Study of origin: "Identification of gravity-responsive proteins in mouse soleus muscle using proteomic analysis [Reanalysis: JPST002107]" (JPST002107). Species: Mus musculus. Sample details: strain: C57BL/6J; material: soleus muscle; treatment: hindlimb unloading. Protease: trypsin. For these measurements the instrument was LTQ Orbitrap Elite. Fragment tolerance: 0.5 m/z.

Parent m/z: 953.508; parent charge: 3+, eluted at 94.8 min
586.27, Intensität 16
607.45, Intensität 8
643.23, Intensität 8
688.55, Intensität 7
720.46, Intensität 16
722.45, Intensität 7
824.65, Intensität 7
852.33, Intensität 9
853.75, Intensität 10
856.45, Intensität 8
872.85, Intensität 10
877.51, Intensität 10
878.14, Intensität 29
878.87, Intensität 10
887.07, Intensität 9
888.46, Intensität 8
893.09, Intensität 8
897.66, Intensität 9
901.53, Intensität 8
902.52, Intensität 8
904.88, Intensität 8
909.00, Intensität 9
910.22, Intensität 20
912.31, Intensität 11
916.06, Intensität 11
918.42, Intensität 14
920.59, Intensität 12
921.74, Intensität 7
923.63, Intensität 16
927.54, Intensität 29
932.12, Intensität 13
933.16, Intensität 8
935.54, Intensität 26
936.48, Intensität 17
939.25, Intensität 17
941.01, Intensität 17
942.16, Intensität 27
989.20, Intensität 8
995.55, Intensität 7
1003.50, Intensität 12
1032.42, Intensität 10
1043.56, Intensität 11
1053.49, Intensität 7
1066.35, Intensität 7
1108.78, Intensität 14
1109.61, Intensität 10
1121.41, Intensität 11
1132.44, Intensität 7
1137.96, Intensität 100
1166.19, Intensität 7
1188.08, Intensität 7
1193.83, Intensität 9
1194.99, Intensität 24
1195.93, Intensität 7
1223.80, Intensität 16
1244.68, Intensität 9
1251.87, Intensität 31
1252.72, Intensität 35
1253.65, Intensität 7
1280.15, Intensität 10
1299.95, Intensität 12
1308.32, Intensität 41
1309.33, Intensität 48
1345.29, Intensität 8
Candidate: [Carbamidomethyl]-LNKDDPIGNINLAMEIAEKHLDIPK
Reliability: doubtful, 35%
Other possibilities: LNK[Carbamidomethyl]DDPIGNINLAMEIAEKHLDIPK - doubtful, 25%; LNKD[Carbamidomethyl]DPIGNINLAMEIAEKHLDIPK - doubtful, 5%
Positional isomers that this scan does not fully resolve.
Precursor neutral mass: 2857.502 Da
Marked peaks under the best match:
b20²⁺ or b10	1137.96
b23²⁺	1308.32
b11 or b22²⁺	1251.87
y22²⁺ or a11	1223.80
y16²⁺	918.42
y20²⁺	1108.78
b7	853.75
b23³⁺	872.85
y21²⁺	1166.19